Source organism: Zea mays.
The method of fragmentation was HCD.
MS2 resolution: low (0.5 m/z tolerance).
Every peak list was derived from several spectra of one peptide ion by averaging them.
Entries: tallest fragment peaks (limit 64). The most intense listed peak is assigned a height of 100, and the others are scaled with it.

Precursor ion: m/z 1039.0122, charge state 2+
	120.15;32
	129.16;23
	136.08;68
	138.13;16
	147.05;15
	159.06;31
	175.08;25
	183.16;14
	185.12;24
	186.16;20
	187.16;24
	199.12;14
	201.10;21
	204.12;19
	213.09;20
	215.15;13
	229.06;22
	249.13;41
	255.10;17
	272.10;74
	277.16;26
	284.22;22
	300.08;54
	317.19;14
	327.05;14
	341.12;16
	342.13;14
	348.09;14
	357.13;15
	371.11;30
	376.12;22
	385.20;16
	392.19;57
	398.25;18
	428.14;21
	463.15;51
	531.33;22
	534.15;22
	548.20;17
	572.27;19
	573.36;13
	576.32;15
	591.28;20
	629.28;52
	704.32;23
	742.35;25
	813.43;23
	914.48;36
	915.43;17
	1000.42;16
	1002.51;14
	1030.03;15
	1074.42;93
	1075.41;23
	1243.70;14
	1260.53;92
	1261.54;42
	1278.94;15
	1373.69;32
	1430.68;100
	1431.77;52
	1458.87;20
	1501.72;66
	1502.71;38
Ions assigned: 175.08: y(1) +R, 272.10: y(2) +P, 572.27: y(5) +GNE, 629.28: y(6) +G, 742.35: y(7) +L, 813.43: y(8) +A, 914.48: y(9) +T, 1074.42: y(10) +C[+57.0215], 1260.53: y(11) +W, 1373.69: y(12) +L, 1430.68: y(13) +G, 1501.72: y(14) +A, 277.16: b(2) +YI, 392.19: b(3) +D, 463.15: b(4) +A, 576.32: b(5) +L, 704.32: b(7) +AG, 255.10: y(2)-17, 249.13: a(2), 548.20: a(5), 1030.03: prec-18^2, 159.06: imm(W), 915.43: y(9) isotope, 1075.41: y(10) isotope, 1261.54: y(11) isotope, 1431.77: y(13) isotope, 1502.71: y(14) isotope
Possible peptides:
- YIDALAGLWC[+57.0215]TALGGNEPR (0.99)
Modified residues: carbamidomethylation on C10
Elemental formula: C92H141N25O28S
Backbone bonds with an ion: 15 of 18
Order not shown by the fragments: Y1-I2, G15-E17